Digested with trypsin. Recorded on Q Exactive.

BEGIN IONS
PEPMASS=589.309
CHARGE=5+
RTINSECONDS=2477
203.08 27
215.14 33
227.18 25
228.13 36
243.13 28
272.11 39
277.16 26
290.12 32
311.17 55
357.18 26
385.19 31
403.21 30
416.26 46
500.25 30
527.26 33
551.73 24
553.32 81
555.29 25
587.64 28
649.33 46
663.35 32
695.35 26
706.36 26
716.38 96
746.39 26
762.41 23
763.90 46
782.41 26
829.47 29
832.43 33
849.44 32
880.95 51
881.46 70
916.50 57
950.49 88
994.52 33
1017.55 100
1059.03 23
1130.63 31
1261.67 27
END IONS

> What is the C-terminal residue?
Arginine, symbol R.

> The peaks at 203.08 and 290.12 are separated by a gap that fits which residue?
The gap is 87.04, which matches serine (S), residue mass 87.03.

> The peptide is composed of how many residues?
Residue count: 25.

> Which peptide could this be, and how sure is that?
MASLPVNLELNPHHQMITSLYHLQR [firm, 99%]

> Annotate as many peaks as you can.
203.08,b(2)
215.14,int. IT
228.13,int. NL
243.13,int. LE
272.11,b(3)-H2O
277.16,y(4)++
290.12,b(3)
311.17,int. PVN
357.18,int. NLE
385.19,b(4)-H2O
416.26,y(3)
500.25,b(5)
553.32,y(4)
555.29,y(13)+++
587.64,y(14)+++
663.35,y(16)+++
695.35,b(7)-H2O
706.36,y(17)+++
716.38,y(5)
763.90,y(12)++
829.47,y(6)
832.43,y(13)++
880.95,y(14)++
881.46,y(14)++ M+1
916.50,y(7)
994.52,y(16)++
1017.55,y(8)
1059.03,y(17)++
1130.63,y(9)
1261.67,y(10)